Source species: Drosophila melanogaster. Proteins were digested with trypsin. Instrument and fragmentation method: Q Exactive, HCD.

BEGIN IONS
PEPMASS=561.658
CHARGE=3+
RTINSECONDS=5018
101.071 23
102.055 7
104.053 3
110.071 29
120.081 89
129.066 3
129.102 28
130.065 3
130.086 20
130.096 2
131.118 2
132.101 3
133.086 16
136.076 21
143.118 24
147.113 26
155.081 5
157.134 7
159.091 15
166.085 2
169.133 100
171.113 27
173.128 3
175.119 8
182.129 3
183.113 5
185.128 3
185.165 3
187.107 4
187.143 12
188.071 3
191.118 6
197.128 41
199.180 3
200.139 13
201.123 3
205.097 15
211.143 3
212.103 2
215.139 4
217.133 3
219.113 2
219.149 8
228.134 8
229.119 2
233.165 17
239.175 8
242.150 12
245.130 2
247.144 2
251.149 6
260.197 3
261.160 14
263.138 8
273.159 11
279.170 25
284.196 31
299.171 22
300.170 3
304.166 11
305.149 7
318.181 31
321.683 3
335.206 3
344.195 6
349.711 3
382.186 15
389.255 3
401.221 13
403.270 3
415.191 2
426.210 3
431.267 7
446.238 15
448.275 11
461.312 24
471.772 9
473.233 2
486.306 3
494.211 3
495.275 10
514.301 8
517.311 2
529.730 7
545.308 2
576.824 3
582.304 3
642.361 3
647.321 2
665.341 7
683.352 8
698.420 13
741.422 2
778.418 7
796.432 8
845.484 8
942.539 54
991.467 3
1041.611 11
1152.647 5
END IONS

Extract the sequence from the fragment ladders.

The precursor ion (m/z 561.658, charge 3+) has a neutral mass of 1681.952 Da.

y ions, from the C-terminus, starting at water plus a proton (19.018):
y1 147.113: +128.095 = K
y2 260.197: +113.084 = L/I
y4 448.275: +188.078 = a gap that could be G + M, or S + T
y6 698.420: +250.145 = a gap that could be H + L/I
y7 845.484: +147.064 = F
y8 942.539: +97.055 = P
y9 1041.611: +99.072 = V
Mass difference, last y ion to MH+: 641.35 = a gap of unknown composition

b ladder (N-terminus first), start = proton (1.007):
b2 197.128: +196.121 = a gap that could be P + V
b3 344.195: +147.067 = F
b4 401.221: +57.026 = G
b5 514.301: +113.080 = L/I
b6 642.361: +128.060 = Q
b7 741.422: +99.061 = V

Sequence with mass gaps: <196.121>FGLQVPF<250.145><188.078>LK. Read L as L or I.

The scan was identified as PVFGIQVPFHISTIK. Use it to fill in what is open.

The gap of 196.121 is PV, calculated 196.121.
The gap of 250.145 is HI, calculated 250.143.
The gap of 188.078 is ST, calculated 188.080.
Its calculated mass is 1681.956 Da, and the precursor gives 1681.952.

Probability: 99%
Marked peaks:
101.071  immonium Q
110.071  immonium H
120.081  immonium F
129.102  y1-H2O+
130.086  y1-NH3+
143.118  internal GI-CO
147.113  y1+
169.133  a2+
171.113  internal GI
173.128  internal IS-CO
183.113  internal IS-H2O
187.143  internal TI-CO
197.128  b2+
200.139  internal QV-CO
201.123  internal IS
205.097  internal FG
215.139  internal TI
217.133  internal PF-CO
219.149  internal VF-CO
228.134  internal QV
242.150  internal IQ
245.130  internal PF
247.144  internal VF
251.149  internal HI
260.197  y2+
299.171  internal GIQ
304.166  internal VFG
318.181  internal FGI
344.195  b3+
349.711  y6++
382.186  internal PFH
401.221  b4+
446.238  internal FGIQ
448.275  y4+
471.772  y8++
486.306  a5+
514.301  b5+
576.824  y10-NH3++
582.304  internal PFHIS
642.361  b6+
683.352  internal PFHIST
698.420  y6+
741.422  b7+
845.484  y7+
942.539  y8+
1041.611  y9+
1152.647  y10-NH3+